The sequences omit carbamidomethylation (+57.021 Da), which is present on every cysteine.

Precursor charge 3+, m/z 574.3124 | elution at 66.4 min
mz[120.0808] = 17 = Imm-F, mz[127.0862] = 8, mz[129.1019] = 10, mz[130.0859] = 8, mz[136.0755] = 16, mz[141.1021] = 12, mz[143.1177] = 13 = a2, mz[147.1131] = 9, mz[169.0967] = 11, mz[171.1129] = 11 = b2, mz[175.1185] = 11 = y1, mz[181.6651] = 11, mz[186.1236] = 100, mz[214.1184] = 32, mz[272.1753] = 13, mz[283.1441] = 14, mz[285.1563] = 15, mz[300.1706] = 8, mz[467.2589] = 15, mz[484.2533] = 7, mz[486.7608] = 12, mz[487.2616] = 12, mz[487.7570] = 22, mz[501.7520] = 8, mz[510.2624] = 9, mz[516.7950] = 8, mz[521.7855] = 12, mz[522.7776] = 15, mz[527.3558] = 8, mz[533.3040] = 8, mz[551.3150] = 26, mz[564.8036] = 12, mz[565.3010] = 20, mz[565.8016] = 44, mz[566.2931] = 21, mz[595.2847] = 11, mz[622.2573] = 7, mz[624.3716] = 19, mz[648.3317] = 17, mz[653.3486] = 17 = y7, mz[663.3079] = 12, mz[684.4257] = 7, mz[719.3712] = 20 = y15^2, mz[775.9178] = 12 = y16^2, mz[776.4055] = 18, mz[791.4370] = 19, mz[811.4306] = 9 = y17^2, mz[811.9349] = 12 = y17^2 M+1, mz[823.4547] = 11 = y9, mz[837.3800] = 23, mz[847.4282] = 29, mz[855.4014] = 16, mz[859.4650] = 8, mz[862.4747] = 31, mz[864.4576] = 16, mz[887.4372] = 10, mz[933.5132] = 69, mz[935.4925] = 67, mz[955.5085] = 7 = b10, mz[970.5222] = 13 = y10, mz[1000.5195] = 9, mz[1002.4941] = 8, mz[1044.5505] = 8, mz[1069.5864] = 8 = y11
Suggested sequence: VALSSGHVFGIGGAGHVR
ID confidence: 0.90
Mods: none | Molecular formula: C76H121N25O21 | Theoretical neutral mass: 1719.9169 Da | Precursor error: -0.9 ppm | Explained intensity: 15% | Cleavages seen: 9 of 17 | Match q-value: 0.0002 | Source protein: Putative cystathionine beta-lyase (Rv2294, P9WQ83) | Residues the ladder does not order: S4-H7, G12-V17

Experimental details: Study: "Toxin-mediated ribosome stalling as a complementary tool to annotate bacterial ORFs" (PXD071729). The biological material was derived from Mycobacterium tuberculosis H37Rv. Digestion enzyme: trypsin. What were the spectra measured on? Orbitrap Eclipse.